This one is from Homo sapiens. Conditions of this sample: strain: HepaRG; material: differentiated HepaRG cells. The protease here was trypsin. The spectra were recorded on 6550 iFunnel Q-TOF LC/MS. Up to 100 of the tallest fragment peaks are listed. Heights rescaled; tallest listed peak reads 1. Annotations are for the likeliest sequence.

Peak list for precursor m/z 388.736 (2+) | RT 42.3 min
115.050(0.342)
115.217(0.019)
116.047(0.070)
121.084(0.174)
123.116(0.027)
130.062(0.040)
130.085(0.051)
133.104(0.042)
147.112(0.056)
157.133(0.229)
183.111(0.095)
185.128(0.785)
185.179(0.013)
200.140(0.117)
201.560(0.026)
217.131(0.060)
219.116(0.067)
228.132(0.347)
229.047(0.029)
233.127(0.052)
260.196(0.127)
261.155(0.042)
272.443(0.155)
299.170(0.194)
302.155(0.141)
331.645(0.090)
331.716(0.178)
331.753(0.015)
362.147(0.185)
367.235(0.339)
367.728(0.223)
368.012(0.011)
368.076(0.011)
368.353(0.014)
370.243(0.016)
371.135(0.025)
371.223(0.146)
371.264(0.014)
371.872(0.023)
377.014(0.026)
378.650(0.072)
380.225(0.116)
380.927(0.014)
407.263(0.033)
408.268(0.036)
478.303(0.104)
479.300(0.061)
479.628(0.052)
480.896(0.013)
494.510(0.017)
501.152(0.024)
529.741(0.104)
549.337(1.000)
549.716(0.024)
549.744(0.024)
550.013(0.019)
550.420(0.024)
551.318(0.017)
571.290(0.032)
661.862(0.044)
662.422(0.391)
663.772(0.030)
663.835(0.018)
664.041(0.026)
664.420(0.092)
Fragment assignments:
549.34 y(5)
185.13 LA internal
662.42 y(6)
228.13 b(2)
115.05 b(1)
157.13 LA-CO internal
299.17 b(3)
331.72 y(6) 2+
260.20 y(2)
200.14 a(2)
380.23 parent-NH3 2+
478.30 y(4)
147.11 y(1)
130.09 y(1)-NH3
407.26 y(3)
Matches:
- [Carbamyl]-ALAAFLK (strong, 85%)
PTMs: carbamylation on the N-terminus; Elemental formula: C37H61N9O9; Calculated mass: 775.4592 Da; Backbone bonds with an ion: 6 of 6; Species: Homo sapiens; Order not fixed by the main ion series: none